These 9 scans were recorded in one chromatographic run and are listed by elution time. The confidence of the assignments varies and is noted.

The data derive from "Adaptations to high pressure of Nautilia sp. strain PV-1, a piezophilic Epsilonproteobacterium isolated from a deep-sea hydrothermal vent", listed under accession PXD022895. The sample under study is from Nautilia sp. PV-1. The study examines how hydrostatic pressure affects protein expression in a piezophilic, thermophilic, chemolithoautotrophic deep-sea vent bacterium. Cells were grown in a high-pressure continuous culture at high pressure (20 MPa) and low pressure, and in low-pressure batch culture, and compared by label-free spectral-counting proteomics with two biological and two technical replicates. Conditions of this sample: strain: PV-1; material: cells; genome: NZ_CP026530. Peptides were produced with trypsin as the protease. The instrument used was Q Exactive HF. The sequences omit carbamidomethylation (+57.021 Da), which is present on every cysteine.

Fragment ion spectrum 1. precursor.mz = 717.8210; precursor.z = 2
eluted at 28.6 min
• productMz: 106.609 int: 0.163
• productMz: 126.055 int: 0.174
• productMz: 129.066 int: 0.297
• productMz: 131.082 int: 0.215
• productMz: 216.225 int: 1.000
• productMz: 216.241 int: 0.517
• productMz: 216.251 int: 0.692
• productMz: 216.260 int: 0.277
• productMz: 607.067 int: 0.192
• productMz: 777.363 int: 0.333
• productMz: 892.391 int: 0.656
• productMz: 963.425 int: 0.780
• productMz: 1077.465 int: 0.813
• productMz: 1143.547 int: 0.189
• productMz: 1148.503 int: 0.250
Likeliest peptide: AGASANADEETAEAK [probable, 90%]
Annotation: 129.07 b2, 777.36 y7, 892.39 y8, 963.43 y9, 1077.47 y10, 1148.50 y11

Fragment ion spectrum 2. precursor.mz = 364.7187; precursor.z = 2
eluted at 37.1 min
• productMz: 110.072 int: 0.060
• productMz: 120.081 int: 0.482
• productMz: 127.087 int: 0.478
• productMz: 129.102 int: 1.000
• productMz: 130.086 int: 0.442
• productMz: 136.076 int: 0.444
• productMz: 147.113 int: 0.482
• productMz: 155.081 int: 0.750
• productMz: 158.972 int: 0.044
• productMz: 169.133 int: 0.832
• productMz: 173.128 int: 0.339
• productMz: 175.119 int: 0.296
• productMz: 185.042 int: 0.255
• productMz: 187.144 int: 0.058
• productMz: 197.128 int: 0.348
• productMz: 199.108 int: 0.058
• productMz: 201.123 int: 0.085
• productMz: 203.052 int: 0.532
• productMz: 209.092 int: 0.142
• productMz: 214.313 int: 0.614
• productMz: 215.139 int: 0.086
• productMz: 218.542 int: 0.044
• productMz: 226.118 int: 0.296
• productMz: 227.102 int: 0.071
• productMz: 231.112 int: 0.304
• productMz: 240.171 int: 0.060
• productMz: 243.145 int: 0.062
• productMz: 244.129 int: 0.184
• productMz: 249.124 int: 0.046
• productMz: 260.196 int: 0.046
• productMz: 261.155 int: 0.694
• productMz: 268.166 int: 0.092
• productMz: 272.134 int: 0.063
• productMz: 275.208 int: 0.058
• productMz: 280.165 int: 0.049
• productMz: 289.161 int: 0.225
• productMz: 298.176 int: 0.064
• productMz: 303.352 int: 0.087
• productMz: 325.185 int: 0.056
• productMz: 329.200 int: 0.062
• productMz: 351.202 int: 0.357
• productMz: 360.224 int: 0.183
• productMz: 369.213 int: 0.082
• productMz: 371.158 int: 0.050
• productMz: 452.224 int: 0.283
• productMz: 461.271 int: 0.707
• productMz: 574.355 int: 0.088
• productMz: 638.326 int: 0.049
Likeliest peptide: [Delta:H(2)C(2)]-AGITVNK [probable, 85%]
Annotation: 127.09 a2, 129.10 y1-H2O, 130.09 y1-NH3, 147.11 y1, 155.08 b2, 240.17 a3, 243.15 y2-H2O, 244.13 y2-NH3, 261.16 y2, 268.17 b3, 351.20 b4-H2O, 360.22 y3, 369.21 b4, 461.27 y4, 574.36 y5

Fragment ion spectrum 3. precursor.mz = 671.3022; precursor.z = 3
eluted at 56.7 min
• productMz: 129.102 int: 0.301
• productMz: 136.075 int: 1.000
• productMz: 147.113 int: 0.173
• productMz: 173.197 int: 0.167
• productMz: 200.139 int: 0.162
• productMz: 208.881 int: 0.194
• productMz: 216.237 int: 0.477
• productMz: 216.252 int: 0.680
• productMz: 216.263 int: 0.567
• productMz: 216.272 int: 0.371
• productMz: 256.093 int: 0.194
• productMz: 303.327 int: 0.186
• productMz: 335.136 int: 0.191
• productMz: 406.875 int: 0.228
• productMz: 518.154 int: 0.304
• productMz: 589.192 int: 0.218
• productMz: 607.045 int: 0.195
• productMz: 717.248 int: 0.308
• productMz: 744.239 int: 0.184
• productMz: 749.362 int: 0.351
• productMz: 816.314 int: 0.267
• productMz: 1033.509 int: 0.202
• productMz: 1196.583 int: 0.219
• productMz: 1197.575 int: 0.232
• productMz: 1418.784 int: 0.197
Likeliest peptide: [Delta:H(2)C(2)]-GGDM[Oxidation]DAQVYGNLTDKEEK [uncertain, 40%]
Annotation: 129.10 y1-H2O, 136.08 immonium Y, 147.11 y1, 256.09 b3, 335.14 internal YGN, 518.15 b5, 589.19 b6, 717.25 b7, 749.36 y6, 816.31 b8, 1033.51 y9, 1196.58 y10

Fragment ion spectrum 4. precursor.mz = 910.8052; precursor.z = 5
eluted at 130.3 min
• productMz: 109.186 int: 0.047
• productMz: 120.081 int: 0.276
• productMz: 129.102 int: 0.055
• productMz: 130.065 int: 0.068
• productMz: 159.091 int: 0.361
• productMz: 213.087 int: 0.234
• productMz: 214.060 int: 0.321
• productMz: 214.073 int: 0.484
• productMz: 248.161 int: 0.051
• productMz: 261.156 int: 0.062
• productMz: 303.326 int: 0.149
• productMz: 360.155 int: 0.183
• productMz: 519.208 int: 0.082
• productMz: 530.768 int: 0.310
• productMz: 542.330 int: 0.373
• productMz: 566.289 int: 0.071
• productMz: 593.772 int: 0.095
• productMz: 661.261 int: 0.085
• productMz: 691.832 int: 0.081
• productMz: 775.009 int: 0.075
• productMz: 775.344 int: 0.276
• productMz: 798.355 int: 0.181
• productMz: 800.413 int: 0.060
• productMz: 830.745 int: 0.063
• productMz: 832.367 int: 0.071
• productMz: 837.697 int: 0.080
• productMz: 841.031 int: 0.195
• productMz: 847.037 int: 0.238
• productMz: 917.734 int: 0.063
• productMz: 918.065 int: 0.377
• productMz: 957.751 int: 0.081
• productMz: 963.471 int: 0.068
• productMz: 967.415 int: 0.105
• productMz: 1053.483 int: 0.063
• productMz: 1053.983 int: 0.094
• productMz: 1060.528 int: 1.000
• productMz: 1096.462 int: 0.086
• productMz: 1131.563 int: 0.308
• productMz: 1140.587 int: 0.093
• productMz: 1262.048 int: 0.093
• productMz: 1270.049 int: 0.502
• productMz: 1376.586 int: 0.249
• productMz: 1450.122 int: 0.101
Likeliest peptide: ERFNQHTSWPVQAGHGCIGCSEPDFWDSMAPYEEPLANK picked at isotope +2 [probable, 90%]
Annotation: 120.08 immonium F, 129.10 y1-H2O, 159.09 immonium W, 213.09 internal PD, 261.16 y2, 360.16 internal PDF, 519.21 internal PYEE, 530.77 y9++, 542.33 y5, 566.29 y10++, 593.77 b9++, 661.26 internal PDFWD, 691.83 b11++, 775.01 b20+++, 775.34 b20+++ M+1, 800.41 y7, 847.04 b22+++, 917.73 b24+++, 918.07 b24+++ M+1, 963.47 y8, 1053.48 b18++, 1053.98 b18++ M+1, 1060.53 y9, 1131.56 y10, 1270.05 b22++

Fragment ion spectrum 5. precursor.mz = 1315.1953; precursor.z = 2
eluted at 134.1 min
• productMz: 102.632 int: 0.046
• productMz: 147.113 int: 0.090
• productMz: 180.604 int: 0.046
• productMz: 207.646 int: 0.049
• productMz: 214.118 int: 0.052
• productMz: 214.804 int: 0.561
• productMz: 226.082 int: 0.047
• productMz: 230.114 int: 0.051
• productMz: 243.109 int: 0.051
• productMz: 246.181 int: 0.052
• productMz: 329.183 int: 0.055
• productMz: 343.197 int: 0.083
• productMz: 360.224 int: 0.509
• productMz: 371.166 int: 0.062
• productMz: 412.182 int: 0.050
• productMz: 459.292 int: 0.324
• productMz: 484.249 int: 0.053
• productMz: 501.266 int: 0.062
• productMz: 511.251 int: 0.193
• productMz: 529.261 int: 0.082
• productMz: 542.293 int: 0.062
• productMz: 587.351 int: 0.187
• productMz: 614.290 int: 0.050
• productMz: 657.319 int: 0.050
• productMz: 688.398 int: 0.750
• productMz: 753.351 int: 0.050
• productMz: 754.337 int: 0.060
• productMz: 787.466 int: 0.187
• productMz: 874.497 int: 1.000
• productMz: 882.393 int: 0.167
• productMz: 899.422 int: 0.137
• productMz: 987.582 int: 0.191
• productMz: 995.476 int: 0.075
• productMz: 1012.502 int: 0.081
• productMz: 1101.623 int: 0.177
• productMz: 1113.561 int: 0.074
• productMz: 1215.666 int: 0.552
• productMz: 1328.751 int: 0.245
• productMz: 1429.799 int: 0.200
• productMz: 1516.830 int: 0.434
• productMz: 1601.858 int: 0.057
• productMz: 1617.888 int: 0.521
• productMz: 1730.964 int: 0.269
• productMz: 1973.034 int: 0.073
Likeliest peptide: GDIGSVQNQLVSTINNISVTQVNVK picked at isotope +2 [probable, 85%]
Annotation: 147.11 y1, 214.12 internal VN, 230.11 internal TQ, 243.11 internal QN, 246.18 y2, 329.18 internal TIN, 343.20 y3-NH3, 360.22 y3, 371.17 internal QNQ, 412.18 b5-H2O, 459.29 y4, 484.25 internal QNQL, 501.27 a6, 511.25 b6-H2O, 529.26 b6, 587.35 y5, 657.32 b7, 688.40 y6, 753.35 b8-H2O, 754.34 b8-NH3, 787.47 y7, 874.50 y8, 882.39 b9-NH3, 899.42 b9, 987.58 y9, 995.48 b10-NH3, 1012.50 b10, 1101.62 y10, 1215.67 y11, 1328.75 y12, 1429.80 y13, 1516.83 y14

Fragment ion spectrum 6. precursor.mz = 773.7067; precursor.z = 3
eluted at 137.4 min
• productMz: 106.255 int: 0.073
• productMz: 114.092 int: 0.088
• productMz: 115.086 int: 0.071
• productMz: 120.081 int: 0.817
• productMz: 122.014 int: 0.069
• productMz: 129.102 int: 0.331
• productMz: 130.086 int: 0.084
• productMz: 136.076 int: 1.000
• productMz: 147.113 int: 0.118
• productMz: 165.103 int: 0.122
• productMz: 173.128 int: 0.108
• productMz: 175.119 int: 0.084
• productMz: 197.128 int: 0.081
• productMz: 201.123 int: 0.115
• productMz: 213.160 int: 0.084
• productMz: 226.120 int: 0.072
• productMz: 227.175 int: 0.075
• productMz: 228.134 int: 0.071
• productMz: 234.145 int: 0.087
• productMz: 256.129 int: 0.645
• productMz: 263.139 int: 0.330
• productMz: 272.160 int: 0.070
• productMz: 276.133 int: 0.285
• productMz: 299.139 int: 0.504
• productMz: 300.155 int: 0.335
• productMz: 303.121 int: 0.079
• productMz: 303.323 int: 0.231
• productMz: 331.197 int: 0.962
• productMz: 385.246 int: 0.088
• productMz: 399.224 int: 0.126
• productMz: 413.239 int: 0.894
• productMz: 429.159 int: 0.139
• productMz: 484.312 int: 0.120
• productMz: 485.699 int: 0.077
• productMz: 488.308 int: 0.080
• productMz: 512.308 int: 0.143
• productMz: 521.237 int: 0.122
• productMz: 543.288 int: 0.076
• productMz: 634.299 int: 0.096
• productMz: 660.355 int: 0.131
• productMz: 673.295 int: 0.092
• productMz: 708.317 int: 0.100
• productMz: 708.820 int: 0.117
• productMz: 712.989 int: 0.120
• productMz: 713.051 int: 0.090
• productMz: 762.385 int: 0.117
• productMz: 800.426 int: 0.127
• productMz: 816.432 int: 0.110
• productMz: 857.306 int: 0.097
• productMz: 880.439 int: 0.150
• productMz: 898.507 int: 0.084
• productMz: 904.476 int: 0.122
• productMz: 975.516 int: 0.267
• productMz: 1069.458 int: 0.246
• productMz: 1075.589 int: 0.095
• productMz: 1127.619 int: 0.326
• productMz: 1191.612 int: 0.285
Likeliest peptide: M[Oxidation]N[Deamidated]NLDHDLVFQAMIETVPSK [uncertain, 60%]; else M[Oxidation]NN[Deamidated]LDHDLVFQAMIETVPSK [outside chance, 25%]
The doubt is over which residue is modified.
Annotation, taking the likeliest candidate: 120.08 immonium F, 129.10 y1-H2O, 130.09 y1-NH3, 147.11 y1, 234.15 y2, 331.20 y3, 413.24 y4-NH3, 429.16 b7++, 485.70 b8++, 543.29 y10-H2O++, 660.36 y6, 708.32 b12++, 708.82 b12++ M+1, 857.31 b7, 904.48 y8, 975.52 y9, 1069.46 b9

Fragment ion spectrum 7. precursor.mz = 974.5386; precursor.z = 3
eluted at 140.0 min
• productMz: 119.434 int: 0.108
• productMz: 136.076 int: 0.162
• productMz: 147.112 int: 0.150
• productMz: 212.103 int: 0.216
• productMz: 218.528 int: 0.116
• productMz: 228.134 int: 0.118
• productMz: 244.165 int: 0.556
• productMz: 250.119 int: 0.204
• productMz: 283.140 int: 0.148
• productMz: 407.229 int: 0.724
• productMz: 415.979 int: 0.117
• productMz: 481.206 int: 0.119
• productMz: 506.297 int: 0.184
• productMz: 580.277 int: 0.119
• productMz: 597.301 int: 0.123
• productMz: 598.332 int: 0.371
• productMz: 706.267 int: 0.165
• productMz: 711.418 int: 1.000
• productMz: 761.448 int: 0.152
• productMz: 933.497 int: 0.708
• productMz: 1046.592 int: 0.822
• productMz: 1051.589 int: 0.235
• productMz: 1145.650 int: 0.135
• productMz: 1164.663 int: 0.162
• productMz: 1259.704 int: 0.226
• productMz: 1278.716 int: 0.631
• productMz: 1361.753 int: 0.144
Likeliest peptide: YALHLLPSGVLNPNATNVIGN[Deamidated]GVVVYPK picked at isotope +1 [probable, 90%]
Annotation: 136.08 immonium Y, 147.11 y1, 212.10 internal NP, 228.13 internal LN, 244.17 y2, 283.14 internal PNA, 407.23 y3, 506.30 y4, 597.30 internal PNATNV, 598.33 b5, 711.42 b6, 761.45 y7, 933.50 y9, 1046.59 y10, 1051.59 b10, 1145.65 y11, 1164.66 b11, 1259.70 y12, 1278.72 b12

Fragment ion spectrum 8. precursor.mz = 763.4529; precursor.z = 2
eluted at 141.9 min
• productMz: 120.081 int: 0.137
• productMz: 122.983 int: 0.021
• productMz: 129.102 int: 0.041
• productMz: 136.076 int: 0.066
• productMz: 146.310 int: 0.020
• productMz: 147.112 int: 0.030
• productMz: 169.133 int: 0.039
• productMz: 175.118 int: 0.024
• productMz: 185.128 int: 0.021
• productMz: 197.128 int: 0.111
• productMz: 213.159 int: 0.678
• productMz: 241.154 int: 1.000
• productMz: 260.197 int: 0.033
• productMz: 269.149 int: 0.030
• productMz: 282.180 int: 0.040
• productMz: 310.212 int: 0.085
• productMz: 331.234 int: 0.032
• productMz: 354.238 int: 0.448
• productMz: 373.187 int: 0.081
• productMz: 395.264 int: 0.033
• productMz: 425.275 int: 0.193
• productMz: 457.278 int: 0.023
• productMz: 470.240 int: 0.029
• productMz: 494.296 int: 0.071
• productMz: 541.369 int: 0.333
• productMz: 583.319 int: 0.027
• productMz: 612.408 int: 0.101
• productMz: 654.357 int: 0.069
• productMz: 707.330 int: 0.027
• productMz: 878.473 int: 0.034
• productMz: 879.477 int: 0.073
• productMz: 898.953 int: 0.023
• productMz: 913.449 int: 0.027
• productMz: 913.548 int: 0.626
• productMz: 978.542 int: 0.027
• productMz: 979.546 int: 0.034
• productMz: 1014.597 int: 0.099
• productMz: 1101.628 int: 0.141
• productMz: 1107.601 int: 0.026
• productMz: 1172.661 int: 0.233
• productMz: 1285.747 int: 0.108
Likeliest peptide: [Delta:H(2)C(2)]-TLIASTPGFAPIALK [probable, 85%]
Annotation: 120.08 immonium F, 129.10 y1-H2O, 147.11 y1, 185.13 internal IA, 213.16 a2, 241.15 b2, 260.20 y2, 282.18 internal API, 331.23 y3, 354.24 b3, 373.19 internal PGFA, 395.26 internal PIAL, 425.28 b4, 457.28 y9++, 470.24 internal PGFAP, 494.30 b5-H2O, 541.37 y5, 583.32 internal PGFAPI, 612.41 y6, 913.55 y9, 1014.60 y10, 1101.63 y11, 1172.66 y12, 1285.75 y13

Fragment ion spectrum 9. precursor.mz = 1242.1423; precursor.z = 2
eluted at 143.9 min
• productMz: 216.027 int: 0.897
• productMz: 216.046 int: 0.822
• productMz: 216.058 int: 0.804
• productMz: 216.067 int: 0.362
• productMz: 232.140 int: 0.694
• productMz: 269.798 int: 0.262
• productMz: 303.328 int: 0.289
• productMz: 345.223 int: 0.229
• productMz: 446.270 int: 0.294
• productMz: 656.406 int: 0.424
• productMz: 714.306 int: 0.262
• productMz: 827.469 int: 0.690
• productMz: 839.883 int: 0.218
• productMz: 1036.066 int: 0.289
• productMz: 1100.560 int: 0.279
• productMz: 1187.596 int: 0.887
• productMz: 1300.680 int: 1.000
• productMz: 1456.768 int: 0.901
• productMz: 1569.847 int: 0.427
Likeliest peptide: EGADVGGGASILGVLSGTN[Deamidated]GNPITIGR [probable, 85%]
Annotation: 232.14 y2, 345.22 y3, 446.27 y4, 656.41 y6, 714.31 b9, 827.47 y8, 1100.56 y11, 1187.60 y12, 1300.68 y13, 1456.77 y15, 1569.85 y16